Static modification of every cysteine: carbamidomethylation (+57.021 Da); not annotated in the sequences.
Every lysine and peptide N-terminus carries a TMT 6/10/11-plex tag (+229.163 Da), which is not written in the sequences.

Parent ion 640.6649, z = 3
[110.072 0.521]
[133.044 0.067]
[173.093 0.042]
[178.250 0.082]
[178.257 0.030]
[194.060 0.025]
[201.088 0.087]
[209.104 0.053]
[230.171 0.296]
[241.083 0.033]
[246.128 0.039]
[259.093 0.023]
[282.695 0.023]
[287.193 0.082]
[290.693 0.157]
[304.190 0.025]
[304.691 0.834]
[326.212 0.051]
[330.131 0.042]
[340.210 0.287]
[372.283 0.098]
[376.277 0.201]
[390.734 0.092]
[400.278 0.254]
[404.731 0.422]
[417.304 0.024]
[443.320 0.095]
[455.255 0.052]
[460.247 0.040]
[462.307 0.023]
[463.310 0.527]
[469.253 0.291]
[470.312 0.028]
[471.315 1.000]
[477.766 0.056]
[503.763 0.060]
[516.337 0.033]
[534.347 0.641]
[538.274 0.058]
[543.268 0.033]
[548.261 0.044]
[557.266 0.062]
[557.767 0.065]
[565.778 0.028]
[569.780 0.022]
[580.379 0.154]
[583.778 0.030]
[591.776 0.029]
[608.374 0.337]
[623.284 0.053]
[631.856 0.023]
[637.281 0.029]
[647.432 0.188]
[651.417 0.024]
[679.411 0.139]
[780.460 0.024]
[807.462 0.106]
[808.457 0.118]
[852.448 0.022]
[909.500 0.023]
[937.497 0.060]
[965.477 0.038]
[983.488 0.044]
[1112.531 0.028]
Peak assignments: no ion series assigned
Best candidate: unidentified

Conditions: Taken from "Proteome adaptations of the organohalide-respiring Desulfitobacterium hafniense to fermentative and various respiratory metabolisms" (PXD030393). In terms of species, the sample is from Desulfitobacterium hafniense DCB-2. Digested with trypsin. Run on Orbitrap Fusion Lumos, fragmented with HCD.